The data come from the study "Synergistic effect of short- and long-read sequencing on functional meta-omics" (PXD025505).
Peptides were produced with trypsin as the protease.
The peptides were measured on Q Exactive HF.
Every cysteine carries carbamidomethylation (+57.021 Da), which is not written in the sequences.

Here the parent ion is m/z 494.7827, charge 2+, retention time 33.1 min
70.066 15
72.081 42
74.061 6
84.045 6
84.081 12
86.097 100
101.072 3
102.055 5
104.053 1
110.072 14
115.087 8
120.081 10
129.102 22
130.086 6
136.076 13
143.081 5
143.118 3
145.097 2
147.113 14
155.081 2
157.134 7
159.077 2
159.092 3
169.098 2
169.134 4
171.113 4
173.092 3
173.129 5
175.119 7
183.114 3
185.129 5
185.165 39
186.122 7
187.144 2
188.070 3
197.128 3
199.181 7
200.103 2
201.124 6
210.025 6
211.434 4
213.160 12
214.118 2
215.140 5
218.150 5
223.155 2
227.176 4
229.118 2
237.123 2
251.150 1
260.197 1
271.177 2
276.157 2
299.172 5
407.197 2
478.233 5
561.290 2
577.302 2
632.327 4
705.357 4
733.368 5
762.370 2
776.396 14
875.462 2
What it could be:
1. LVAGAVAMEK	0.90
Molecular formula: C43H77N11O13S
Calculated mass: 987.5423 Da
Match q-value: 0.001
Residues whose order the peaks leave open: G4-A5
Peak assignments: 147.113 -> y1 | 276.157 -> y2 | 407.197 -> y3 | 478.233 -> y4 | 577.302 -> y5 | 705.357 -> y7 | 776.396 -> y8 | 875.462 -> y9 | 213.160 -> b2 | 129.102 -> y1-H2O | 130.086 -> y1-NH3 | 185.165 -> a2 | 143.118 -> internal VA-CO | 171.113 -> internal VA | 200.103 -> internal AGA | 299.172 -> internal VAGA | 72.081 -> immonium V | 84.045 -> immonium E-H2O | 84.081 -> immonium K-NH3 | 86.097 -> immonium L/I | 102.055 -> immonium E | 104.053 -> immonium M